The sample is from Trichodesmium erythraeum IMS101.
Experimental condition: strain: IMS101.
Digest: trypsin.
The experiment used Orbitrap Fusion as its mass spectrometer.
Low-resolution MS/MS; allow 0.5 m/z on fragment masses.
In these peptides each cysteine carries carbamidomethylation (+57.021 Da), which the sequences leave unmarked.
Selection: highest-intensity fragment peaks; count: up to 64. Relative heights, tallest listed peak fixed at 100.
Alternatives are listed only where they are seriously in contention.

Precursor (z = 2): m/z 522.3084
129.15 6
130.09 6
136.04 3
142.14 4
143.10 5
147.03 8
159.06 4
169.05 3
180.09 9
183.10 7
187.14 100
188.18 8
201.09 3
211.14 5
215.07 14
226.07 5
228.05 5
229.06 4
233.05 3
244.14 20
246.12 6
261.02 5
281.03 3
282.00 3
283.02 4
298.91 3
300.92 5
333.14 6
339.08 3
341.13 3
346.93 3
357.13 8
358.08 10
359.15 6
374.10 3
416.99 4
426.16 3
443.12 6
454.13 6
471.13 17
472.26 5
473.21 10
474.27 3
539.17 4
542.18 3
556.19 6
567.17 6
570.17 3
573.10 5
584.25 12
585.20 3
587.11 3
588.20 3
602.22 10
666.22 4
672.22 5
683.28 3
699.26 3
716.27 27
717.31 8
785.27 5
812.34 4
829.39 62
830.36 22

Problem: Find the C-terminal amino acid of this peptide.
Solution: Lysine, written K.

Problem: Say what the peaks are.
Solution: y1 = 147.03 | a2 = 187.14 | b2 = 215.07 | y2-H2O = 228.05 | y2 = 246.12 | y3-H2O = 341.13 | y4 = 473.21 | y4 M+1 = 474.27 | y5-H2O = 584.25 | y5 = 602.22 | y6-NH3 = 699.26 | y6 = 716.27 | y6 M+1 = 717.31 | y7-NH3 = 812.34 | y7 = 829.39 | y7 M+1 = 830.36

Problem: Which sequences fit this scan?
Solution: TILNENIVK - very strong

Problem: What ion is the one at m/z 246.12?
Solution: The peak at m/z 246.12 belongs to y2, i.e. the last 2 residues (VK), charge 1+.

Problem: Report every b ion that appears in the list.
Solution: b2.

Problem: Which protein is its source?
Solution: 3-keto-disaccharide hydrolase domain-containing protein (Tery_3511, Q10YS3), residues 55 to 63.